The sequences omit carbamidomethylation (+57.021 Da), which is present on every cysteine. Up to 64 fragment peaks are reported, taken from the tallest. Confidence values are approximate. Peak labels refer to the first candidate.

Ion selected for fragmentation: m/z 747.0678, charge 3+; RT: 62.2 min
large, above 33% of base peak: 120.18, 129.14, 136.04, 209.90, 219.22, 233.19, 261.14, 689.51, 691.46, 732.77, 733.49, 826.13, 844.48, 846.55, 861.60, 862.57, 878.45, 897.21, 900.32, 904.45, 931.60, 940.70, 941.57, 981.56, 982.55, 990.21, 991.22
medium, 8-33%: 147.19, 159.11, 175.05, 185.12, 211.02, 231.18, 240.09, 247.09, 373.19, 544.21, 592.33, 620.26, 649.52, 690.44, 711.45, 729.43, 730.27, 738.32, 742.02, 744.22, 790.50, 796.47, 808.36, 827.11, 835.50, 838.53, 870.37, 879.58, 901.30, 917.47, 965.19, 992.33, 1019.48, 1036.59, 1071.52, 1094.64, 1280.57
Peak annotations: 175.05: y1 | 373.19: y6^2 | 844.48: y7 | 981.56: y8 | 1094.64: y9 | 1280.57: y10 | 689.51: y11^2 | 732.77: y12^2 | 790.50: y13^2 | 826.13: y14^2 | 861.60: y15^2 | 897.21: y16^2 | 940.70: y17^2 | 990.21: y18^2 | 261.14: b2 | 233.19: a2 | 120.18: imm. F | 159.11: imm. W | 982.55: y8 isotope
Candidate: FIVSAAADSPWLHVQEITVR
Probability: 99%
Next best: none in contention
Mods: none
Chemical formula: C103H159N27O29
Error: +0.8 ppm
Matched intensity: 42%
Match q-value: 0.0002
Source protein: Follistatin-related protein 4 (FSTL4, Q6MZW2)
Organism: Homo sapiens
Observed mass: 2238.182 Da

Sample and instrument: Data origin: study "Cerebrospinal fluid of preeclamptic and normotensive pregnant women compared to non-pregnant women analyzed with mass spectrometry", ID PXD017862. Sample source (organism): Homo sapiens. Recorded for this sample: material: cerebrospinal fluid. Digestion enzyme: trypsin. Instrument | Orbitrap Fusion Lumos. Fragment m/z values are accurate only to about 0.5.